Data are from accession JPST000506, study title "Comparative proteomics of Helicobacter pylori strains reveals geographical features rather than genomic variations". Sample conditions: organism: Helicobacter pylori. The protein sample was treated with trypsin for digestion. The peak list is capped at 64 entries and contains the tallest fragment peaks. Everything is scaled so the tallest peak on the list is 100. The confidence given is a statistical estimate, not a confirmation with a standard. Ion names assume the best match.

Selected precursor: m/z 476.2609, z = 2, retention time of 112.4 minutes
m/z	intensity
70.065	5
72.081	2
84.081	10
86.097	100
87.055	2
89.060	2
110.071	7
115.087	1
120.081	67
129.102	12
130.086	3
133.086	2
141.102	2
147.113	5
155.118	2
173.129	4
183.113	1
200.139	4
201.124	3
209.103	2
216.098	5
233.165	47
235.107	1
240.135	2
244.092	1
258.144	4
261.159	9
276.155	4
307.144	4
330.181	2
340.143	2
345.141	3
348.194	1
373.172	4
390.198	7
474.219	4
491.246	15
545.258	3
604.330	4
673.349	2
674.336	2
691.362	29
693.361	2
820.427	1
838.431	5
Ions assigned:
- 84.081: Imm-K-NH3
- 86.097: Imm-L/I
- 87.055: Imm-N
- 120.081: Imm-F
- 129.102: y1-H2O
- 130.086: y1-NH3
- 147.113: y1
- 173.129: internal SI-CO
- 183.113: internal SI-H2O
- 201.124: internal SI
- 216.098: internal TN
- 233.165: a2
- 235.107: internal FS
- 244.092: internal NE
- 258.144: y2-H2O
- 261.159: b2
- 276.155: y2
- 330.181: b3-H2O
- 345.141: internal TNE
- 348.194: b3
- 373.172: y3-NH3
- 390.198: y3
- 474.219: y4-NH3
- 491.246: y4
- 604.330: y5
- 673.349: y6-H2O
- 674.336: y6-NH3
- 691.362: y6
- 820.427: y7-H2O
- 838.431: y7
Proposed peptide: LFSITNEK - about even, 50%; alternatively LFSLTNEK - about even, 50%
These differ only by I and L, which have the same mass.